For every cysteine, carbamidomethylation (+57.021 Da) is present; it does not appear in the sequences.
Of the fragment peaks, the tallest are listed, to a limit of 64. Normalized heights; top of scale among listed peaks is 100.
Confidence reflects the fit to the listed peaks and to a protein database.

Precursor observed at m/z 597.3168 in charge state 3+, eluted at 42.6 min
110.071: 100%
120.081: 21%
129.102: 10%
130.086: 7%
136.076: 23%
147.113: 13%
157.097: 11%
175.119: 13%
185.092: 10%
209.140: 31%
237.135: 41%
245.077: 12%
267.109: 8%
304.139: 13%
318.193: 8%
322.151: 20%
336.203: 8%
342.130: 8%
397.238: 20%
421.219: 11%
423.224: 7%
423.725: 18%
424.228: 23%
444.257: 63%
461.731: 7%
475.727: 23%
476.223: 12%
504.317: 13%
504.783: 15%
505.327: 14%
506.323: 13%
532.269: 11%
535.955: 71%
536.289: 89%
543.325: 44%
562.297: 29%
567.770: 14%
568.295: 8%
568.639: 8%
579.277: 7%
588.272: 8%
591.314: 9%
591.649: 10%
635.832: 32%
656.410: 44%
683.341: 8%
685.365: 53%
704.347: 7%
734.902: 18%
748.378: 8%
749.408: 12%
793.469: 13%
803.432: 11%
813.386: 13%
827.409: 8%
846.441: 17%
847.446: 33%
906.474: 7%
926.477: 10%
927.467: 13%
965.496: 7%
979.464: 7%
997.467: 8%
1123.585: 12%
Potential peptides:
* SPHVVFN(deam)GSAHLVPTAR	confident
Calculated mass: 1788.9271 Da; Mass error: +0.8 ppm; Intensity explained: 67%; Bond coverage: 11 of 16; Protein match: Obscurin-like protein 1 (Obsl1, D3YYU8); Position in protein: 601-617; Protein's organism: Mus musculus; Precursor neutral mass: 1788.929 Da
Fragment ions: 110.071 immonium H, 120.081 immonium F, 157.097 a2, 175.119 y1, 185.092 b2, 209.140 internal HV-CO, 237.135 internal HV, 304.139 b3-H2O, 322.151 b3, 336.203 internal HVV, 397.238 y7++, 421.219 b4, 444.257 y4, 504.783 y10++, 535.955 y15+++, 536.289 y15+++ 13C, 543.325 y5, 562.297 y11++, 567.770 b11++, 591.314 precursor-H2O+++, 591.649 precursor-H2O+++ 13C, 635.832 y12++, 656.410 y6, 685.365 y13++, 734.902 y14++, 793.469 y7, 803.432 y15++, 979.464 b10-H2O, 997.467 b10, 1123.585 y11

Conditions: The biological source of the sample is Mus musculus. The study asks how loss of TNFα in muscle affects myoblast differentiation and which proteins in the TNFα pathway change. Primary myoblasts from floxed control and TNFα conditional knockout mice were differentiated for 2 days, and their nuclear and cytoplasmic proteins were profiled separately. Nuclear/cytoplasmic protein kit extraction, sonication, acetone precipitation, trypsin digestion, DTT/IAA; nanoLC (EASY-nLC 1200, 25 cm C18, 90 min gradient) on Orbitrap Exploris 480 with FAIMS (-45/-65 V), DDA top-25 HCD. The sample: material: primary myoblasts; genotype: floxed control (Tnf flox); time: 2 days differentiation; extract: cytoplasmic protein fraction. Proteolysis: trypsin. MS instrument: Orbitrap Exploris 480 | fragmentation: HCD.